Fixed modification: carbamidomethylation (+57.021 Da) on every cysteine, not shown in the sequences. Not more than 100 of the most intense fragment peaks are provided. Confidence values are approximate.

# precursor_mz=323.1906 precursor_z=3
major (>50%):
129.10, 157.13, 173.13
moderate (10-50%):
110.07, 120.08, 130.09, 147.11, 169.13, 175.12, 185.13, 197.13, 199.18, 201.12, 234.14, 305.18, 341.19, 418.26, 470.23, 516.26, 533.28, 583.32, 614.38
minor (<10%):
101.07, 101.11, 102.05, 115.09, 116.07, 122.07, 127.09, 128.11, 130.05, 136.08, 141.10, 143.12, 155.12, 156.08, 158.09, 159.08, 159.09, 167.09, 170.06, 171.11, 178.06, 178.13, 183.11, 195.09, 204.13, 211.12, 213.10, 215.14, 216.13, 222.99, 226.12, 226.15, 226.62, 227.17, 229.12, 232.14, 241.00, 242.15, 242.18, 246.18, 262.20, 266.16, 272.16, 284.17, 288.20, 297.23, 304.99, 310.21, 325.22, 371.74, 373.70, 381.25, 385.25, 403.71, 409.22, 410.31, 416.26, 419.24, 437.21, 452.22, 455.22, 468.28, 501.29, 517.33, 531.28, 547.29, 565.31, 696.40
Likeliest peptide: TVAILEGHK, probability 99%
Modifications: none
Precursor mass error: +0.1 ppm
Source protein: Ribosome biogenesis protein YTM1 (YTM1, A0AAV5QM87)
Measured neutral mass: 966.550 Da
Order taken from the database: T1-V2
Marked peaks:
Imm-K	101.11
Imm-E	102.05
Imm-H	110.07
y1-H2O	129.10
y1-NH3	130.09
y1	147.11
a2	173.13
b2-H2O	183.11
b2	201.12
y4-H2O^2	226.62
y2-H2O	266.16
b3	272.16
y2	284.17
y3	341.19
b4	385.25
int(LEGH)	437.21
y4-H2O	452.22
y4	470.23
y5-H2O	565.31
y5	583.32
y6	696.40

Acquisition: Species sampled: Saccharomycopsis capsularis. The study asks whether the conserved tRNA-Leu(CAG) gene in Saccharomycopsis yeasts contributes to translation of CUG codons as leucine, particularly in sporulation genes. This dataset holds proteomic peak lists from wild-type S. capsularis grown under sporulation conditions, used to detect the amino acid at CUG codon sites. Cells from YM agar (25 °C, 24 days) lysed and digested with LysC/trypsin using Preomics iST kit, with or without iST fractionation; C18 nanoLC, 60 or 180 min gradient, Q Exactive DDA top-12 HCD. Conditions of this sample: strain: Y-17639; genotype: wild type; material: cells; medium: YM agar; time: 24 days; condition: sporulation. Proteolytic enzyme: trypsin. Instrument: Q Exactive. Multiply charged fragments may be listed at their singly charged m/z, since the data were charge-deconvoluted.